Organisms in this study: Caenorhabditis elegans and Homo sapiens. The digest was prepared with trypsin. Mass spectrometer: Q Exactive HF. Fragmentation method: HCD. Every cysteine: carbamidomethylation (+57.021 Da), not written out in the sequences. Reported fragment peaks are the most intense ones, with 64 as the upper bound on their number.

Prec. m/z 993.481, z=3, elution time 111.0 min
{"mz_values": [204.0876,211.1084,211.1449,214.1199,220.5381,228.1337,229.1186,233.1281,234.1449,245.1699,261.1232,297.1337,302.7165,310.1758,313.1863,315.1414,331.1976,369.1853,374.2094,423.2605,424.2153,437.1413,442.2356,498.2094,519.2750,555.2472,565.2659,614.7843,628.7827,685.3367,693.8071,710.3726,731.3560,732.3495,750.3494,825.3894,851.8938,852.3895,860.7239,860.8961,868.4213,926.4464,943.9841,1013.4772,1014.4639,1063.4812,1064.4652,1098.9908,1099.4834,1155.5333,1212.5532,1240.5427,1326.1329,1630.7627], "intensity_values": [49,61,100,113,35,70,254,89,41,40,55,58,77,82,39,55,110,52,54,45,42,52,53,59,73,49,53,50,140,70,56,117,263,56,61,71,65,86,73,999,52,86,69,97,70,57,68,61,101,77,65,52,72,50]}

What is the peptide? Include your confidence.
EVVNINIANDHEYLNSGDLHPDSTPSK (0.99)

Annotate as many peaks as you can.
  731.3560 y(7)
  229.1186 b(2)
  331.1976 y(3)
  1099.4834 y(20) 2+ isotope
  310.1758 b(3)-H2O
  1155.5333 y(21) 2+
  519.2750 y(5)
  1326.1329 y(24) 2+
  1212.5532 y(22) 2+
  211.1084 b(2)-H2O
  1098.9908 y(20) 2+
  1063.4812 y(19) 2+
  442.2356 b(4)
  868.4213 y(8)
  1630.7627 y(15)
  424.2153 b(4)-H2O
  234.1449 y(2)
  313.1863 y(3)-H2O

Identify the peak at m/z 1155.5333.
m/z 1155.5333 = y(21) 2+; the last 21 residues (IANDHEYLNSGDLHPDSTPSK), charge 2+.

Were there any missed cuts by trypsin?
The peptide contains none.

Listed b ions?
b2 and b4.

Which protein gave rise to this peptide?
Phosphatidylinositol transfer protein N-terminal domain-containing protein (CELE_Y54F10AR.1, Q965T2, Caenorhabditis elegans), residues 143 to 169.